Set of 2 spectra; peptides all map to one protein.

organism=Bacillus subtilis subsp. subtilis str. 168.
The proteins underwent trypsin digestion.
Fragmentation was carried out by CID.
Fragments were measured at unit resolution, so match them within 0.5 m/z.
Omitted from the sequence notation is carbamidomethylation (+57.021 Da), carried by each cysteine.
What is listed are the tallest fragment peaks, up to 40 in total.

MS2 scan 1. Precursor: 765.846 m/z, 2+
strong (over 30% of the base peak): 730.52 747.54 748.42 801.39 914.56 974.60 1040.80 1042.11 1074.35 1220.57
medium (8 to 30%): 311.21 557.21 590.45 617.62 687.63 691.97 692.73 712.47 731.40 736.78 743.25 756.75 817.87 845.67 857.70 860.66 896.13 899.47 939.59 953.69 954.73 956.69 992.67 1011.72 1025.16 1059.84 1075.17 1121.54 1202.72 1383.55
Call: AIDESTIDEFVYE, 99%
Peaks accounted for: y(2) (311.21); y(4) (557.21); b(6) (617.62); b(7)-H2O (712.47); b(7) (730.52); b(7) iso1 (731.40); precursor-H2O 2+ (756.75); y(6) (801.39); b(8) (845.67); y(7) (914.56); b(9)-H2O (956.69); b(9) (974.60); b(10) (1121.54); b(11)-H2O (1202.72); b(11) (1220.57); b(12) (1383.55)

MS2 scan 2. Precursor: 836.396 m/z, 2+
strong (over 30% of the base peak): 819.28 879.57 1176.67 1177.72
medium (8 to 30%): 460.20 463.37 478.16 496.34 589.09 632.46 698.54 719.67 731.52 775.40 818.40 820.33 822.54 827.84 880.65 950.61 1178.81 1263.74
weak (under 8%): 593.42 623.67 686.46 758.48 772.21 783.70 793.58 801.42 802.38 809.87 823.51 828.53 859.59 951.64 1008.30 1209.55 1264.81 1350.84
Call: YASSSPEAGPYVTAGSK, 99%
Peaks accounted for: y(5) (463.37); b(5)-H2O (478.16); b(5) (496.34); y(12) 2+ (589.09); b(6) (593.42); y(13) 2+ (632.46); y(15) 2+ (719.67); b(8)-H2O (775.40); b(8) (793.58); y(8) (822.54); y(8) iso1 (823.51); y(9) (879.57); y(9) iso1 (880.65); y(10) (950.61); y(10) iso1 (951.64); y(12) (1176.67); y(12) iso1 (1177.72); b(12) (1209.55); y(13) (1263.74); y(13) iso1 (1264.81); y(14) (1350.84)

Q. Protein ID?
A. Biotin carboxyl carrier protein of acetyl-CoA carboxylase (accB, P49786).

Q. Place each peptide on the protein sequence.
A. AIDESTIDEFVYE (13-25), YASSSPEAGPYVTAGSK (93-109).

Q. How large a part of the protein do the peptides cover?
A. Coverage 19% (30/159 residues).